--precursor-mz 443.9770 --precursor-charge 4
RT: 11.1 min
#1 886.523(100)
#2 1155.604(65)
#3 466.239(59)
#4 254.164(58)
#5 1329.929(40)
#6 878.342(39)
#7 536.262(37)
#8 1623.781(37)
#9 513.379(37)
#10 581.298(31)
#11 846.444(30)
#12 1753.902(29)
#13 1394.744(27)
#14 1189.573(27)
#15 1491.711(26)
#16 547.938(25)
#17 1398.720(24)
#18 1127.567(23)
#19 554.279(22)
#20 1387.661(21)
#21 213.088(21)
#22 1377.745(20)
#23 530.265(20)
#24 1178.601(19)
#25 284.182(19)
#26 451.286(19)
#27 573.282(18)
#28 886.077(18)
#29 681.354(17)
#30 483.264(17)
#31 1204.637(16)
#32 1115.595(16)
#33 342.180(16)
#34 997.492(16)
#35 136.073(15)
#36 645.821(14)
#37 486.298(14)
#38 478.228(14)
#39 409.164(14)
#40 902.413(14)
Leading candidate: RPPDEQRLYKDDQL [very likely, 90%]
Chemical formula: C76H121N23O26 | Calculated monoisotopic mass: 1771.8853 Da | Mass error: -3.6 ppm | Intensity explained: 32% | Backbone bonds with an ion: 6 of 13 | Organism: Homo sapiens | Neutral mass: 1771.879 Da
Fragment assignments:
#1 886.523(100) <?>
#2 1155.604(65) <b9>
#3 466.239(59) <b4>
#4 254.164(58) <b2>
#5 1329.929(40) <?>
#6 878.342(39) <?>
#7 536.262(37) <?>
#8 1623.781(37) <b13-H2O>
#9 513.379(37) <?>
#10 581.298(31) <y9-NH3²⁺>
#11 846.444(30) <?>
#12 1753.902(29) <?>
#13 1394.744(27) <?>
#14 1189.573(27) <?>
#15 1491.711(26) <?>
#16 547.938(25) <b13³⁺>
#17 1398.720(24) <b11>
#18 1127.567(23) <?>
#19 554.279(22) <?>
#20 1387.661(21) <?>
#21 213.088(21) <?>
#22 1377.745(20) <?>
#23 530.265(20) <?>
#24 1178.601(19) <y9>
#25 284.182(19) <?>
#26 451.286(19) <?>
#27 573.282(18) <?>
#28 886.077(18) <?>
#29 681.354(17) <?>
#30 483.264(17) <?>
#31 1204.637(16) <?>
#32 1115.595(16) <?>
#33 342.180(16) <?>
#34 997.492(16) <?>
#35 136.073(15) <Imm-Y>
#36 645.821(14) <y10-NH3²⁺>
#37 486.298(14) <?>
#38 478.228(14) <?>
#39 409.164(14) <?>
#40 902.413(14) <?>

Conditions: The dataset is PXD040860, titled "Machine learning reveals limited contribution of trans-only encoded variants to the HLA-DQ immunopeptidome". The sample is from Homo sapiens. Conditions of this sample: run type: fraction series; material: HLA-homozygous B lymphoblastoid cells; medium: RPMI with 15% fetal bovine serum and sodium pyruvate; extract: HLA-DQ-bound peptides (SPVL3 antibody affinity eluate); fraction: RP-HPLC fraction 18. Take into account that no protease digestion was applied to these peptides. The instrument was TripleTOF 5600.